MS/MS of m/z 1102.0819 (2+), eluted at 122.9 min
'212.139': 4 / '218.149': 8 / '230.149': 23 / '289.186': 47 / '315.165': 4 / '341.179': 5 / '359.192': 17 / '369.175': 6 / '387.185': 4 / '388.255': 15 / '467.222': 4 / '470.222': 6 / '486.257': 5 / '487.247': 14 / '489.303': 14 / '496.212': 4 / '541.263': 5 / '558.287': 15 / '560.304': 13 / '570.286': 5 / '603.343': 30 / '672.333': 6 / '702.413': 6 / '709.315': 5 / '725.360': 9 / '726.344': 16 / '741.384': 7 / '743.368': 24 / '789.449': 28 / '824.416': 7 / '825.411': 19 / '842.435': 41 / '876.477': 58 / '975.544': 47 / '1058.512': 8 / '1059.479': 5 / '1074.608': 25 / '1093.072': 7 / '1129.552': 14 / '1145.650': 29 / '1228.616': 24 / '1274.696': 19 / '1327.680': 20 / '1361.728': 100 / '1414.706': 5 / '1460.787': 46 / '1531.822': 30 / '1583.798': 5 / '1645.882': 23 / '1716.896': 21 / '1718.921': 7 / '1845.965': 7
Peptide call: TKEQANAVSEAVVSSVNTVAAK (firm)
Modifications: none | Monoisotopic mass: 2202.1492 Da | Precursor mass error: +0.0 ppm | Bond coverage: 19 of 21 | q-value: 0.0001 | Measured neutral mass: 2202.149 Da | Order not fixed by the main ion series: T1-K2, A21-K22
Assigned peaks: {"b2-H2O": 212.139, "y2": 218.149, "b2": 230.149, "y3": 289.186, "internal VNT": 315.165, "b3-H2O": 341.179, "b3": 359.192, "internal AVSE": 387.185, "y4": 388.255, "b4-NH3": 470.222, "b4": 487.247, "y5": 489.303, "b5-NH3": 541.263, "b5": 558.287, "y6": 603.343, "b6": 672.333, "y7": 702.413, "b7-H2O": 725.360, "b7-NH3": 726.344, "b7": 743.368, "y8": 789.449, "b8-H2O": 824.416, "b8-NH3": 825.411, "b8": 842.435, "y9": 876.477, "y10": 975.544, "b10": 1058.512, "y11": 1074.608, "prec-H2O++": 1093.072, "b11": 1129.552, "y12": 1145.650, "b12": 1228.616, "y13": 1274.696, "b13": 1327.680, "y14": 1361.728, "b14": 1414.706, "y15": 1460.787, "y16": 1531.822, "b16-NH3": 1583.798, "y17": 1645.882, "y18": 1716.896}

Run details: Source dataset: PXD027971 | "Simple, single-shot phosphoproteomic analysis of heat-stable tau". The study covers Macaca mulatta and Rattus norvegicus. Sample details: material: dorsolateral prefrontal cortex; time: 7 years of age; age group: young; extract: heat-stable fraction, total lysate (unenriched). The digestion used trypsin. MS used: Q Exactive.